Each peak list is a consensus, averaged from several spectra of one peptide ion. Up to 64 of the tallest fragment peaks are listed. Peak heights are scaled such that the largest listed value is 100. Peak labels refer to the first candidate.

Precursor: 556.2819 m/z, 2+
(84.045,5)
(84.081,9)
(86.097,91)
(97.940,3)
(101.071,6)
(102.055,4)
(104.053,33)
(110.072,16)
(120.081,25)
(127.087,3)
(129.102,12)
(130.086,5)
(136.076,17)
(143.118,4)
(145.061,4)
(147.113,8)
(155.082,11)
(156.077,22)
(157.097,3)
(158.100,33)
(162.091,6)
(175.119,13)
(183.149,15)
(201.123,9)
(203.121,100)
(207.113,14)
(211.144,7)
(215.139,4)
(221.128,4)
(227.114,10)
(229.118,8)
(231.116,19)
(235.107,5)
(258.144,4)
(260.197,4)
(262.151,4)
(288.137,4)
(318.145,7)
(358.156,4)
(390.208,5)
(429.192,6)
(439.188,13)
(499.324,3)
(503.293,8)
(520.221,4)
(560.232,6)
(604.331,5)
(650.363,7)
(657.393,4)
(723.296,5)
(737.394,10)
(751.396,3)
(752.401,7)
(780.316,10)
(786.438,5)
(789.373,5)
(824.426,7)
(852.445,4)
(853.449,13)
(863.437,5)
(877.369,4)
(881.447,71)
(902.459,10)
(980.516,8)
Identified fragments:
y1	175.119
y2	262.151
y3	390.208
y4	503.293
y5	650.363
y6	737.394
y7	824.426
y8	881.447
y9	980.516
b2	231.116
b3	288.137
y8-H2O	863.437
a2	203.121
VG-CO internal	129.102
GS internal	145.061
VG internal	157.097
SF-CO internal	207.113
SF internal	235.107
Q-NH3 immonium	84.045
L/I immonium	86.097
Q immonium	101.071
M immonium	104.053
F immonium	120.081
Interpretation: MVGSSFLQSR
Conf.: near certain, 99%
Runners-up: n/a
Elemental formula: C47H78N14O15S
Calculated mass: 1110.5492 Da
Bonds covered: 9 of 9
From protein: Transcriptional repressor IclR (iclR, P16528)
Location: 90-99

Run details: Derived from Escherichia coli. The experiment used HCD for fragmentation.